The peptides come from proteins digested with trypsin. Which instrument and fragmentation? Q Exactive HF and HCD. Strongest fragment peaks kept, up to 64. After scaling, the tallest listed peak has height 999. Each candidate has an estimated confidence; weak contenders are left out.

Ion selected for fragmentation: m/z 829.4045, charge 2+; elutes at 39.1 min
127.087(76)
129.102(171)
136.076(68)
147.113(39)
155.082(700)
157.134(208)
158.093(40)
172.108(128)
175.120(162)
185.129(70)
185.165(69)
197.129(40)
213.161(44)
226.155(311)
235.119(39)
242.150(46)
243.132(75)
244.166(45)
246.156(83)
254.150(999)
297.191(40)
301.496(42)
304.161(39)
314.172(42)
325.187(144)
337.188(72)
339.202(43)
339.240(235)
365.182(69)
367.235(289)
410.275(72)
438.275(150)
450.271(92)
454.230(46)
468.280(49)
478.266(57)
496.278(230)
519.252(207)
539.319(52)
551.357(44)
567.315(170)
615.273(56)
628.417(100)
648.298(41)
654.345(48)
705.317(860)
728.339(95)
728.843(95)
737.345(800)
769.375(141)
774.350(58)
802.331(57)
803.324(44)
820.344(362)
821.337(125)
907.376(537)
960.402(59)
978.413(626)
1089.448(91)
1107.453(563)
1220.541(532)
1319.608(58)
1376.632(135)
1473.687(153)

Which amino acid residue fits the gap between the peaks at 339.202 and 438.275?
The gap is 99.073, which matches valine (V), residue mass 99.068.

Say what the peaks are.
y5 at 519.25, y6 +E at 648.30, y7 +G at 705.32, y8 +N(deam) at 820.34, y9 +S at 907.38, y10 +A at 978.41, y11 +E at 1107.45, y12 +L at 1220.54, y13 +V at 1319.61, y14 +G at 1376.63, y15 +P at 1473.69, y15^2 at 737.35, b2 +AL at 185.13, b4 +PG at 339.20, b5 +V at 438.28, b6 +L at 551.36, y8-H2O at 802.33, y8-NH3 at 803.32, y10-H2O at 960.40, y11-H2O at 1089.45, y15-H2O^2 at 728.34, a2 at 157.13, a5 at 410.28, internal PG-CO at 127.09, internal PG at 155.08, internal VL-CO at 185.17, internal VL at 213.16, internal LE at 243.13, internal PGV at 254.15, internal LEA at 314.17, internal LPGV at 367.24, internal PGVLE at 496.28, internal PGVLEA at 567.32, y15-H2O^2 isotope at 728.84

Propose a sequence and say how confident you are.
ALPGVLEASN(deam)GEGRTGE [99%]

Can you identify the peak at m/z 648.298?
m/z 648.298 is identified as y6, representing the last 6 residues (EGRTGE), charge 1+.

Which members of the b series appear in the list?
b2, b4, b5 and b6.